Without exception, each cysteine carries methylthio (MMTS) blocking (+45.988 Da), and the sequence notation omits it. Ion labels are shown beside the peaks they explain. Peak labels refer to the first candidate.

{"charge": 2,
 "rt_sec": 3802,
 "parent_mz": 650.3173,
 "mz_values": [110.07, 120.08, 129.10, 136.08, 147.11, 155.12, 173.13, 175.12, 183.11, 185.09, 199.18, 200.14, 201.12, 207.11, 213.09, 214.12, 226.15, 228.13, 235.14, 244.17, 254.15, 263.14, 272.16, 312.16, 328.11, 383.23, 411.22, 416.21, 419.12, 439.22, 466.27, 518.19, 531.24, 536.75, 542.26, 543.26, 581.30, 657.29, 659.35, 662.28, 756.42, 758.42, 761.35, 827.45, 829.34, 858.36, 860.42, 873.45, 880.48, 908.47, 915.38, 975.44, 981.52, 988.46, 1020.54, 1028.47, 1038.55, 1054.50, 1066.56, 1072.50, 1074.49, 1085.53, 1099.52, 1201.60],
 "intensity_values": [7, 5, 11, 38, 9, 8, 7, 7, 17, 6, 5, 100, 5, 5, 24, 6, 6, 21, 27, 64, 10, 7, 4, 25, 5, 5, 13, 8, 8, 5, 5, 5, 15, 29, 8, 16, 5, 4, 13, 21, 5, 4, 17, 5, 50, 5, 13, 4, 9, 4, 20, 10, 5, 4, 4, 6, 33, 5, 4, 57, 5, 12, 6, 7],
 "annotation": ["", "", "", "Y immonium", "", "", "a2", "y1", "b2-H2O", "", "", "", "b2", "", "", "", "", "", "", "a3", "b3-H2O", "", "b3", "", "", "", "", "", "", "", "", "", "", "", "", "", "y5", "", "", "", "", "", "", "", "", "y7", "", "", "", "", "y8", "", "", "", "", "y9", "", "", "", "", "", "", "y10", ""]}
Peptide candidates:
1. LSALGCQSGYVR | 0.99
Chemical formula: C54H90N16O17S2; Error: +6.9 ppm; Explained intensity: 22%; Source protein: Kaptin (Actin binding protein) (Predicted), isoform CRA_a (Kptn, B2RYG4); Location: 215-226; Species: Rattus norvegicus; Neutral mass: 1298.620 Da; Order not fixed by the main ion series: L1-S2, C6-Q7, S8-V11

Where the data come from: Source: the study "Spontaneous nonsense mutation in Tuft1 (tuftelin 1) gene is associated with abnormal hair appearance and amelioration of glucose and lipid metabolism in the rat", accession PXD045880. The sample comes from Rattus norvegicus. Sample details: strain: BXH6 recombinant inbred; material: liver; genotype: wild type. Digestion was done with trypsin. Data were collected with HCD fragmentation on Orbitrap Exploris 480.